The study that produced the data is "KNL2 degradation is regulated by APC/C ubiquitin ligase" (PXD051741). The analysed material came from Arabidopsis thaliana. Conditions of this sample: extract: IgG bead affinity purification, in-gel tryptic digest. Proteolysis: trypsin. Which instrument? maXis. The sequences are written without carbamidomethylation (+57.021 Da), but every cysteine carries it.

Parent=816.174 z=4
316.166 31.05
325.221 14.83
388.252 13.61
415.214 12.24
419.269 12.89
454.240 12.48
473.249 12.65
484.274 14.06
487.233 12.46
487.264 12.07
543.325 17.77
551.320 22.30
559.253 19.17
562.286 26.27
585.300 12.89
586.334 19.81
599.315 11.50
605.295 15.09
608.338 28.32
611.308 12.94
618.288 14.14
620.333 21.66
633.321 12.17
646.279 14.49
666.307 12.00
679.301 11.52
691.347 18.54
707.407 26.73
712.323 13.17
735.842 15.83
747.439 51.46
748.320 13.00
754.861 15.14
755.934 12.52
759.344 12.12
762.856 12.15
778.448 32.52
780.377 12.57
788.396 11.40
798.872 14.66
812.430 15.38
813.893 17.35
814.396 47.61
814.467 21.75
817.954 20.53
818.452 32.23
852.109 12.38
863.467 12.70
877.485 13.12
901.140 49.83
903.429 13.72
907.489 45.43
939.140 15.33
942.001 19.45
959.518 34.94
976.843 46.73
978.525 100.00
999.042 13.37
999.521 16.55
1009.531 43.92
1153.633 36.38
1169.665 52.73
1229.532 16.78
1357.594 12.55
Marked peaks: y5 = 620.33, y8 = 959.52, y10 = 1169.67, y13^2 = 747.44, y15^2 = 877.49, y16^2 = 942.00, y17^2 = 999.04, y24^3 = 939.14, y25^3 = 976.84, b5 = 562.29, b11^2 = 633.32, b13^2 = 754.86, b3-18 = 316.17, b6-18 = 691.35, int PVK = 325.22
Proposed peptides:
1. FSVLDFVDKDVNEMEPVKPLPLEQTPFK, highly likely, 90%
Calculated mass: 3260.6679 Da | Intensity explained: 28% | Bond coverage: 10 of 27 | Precursor neutral mass: 3260.667 Da | Order not shown by the fragments: F1-V3, F6-V11, M14-E15, P16-K18, P19-L20, P21-E23, Q24-K28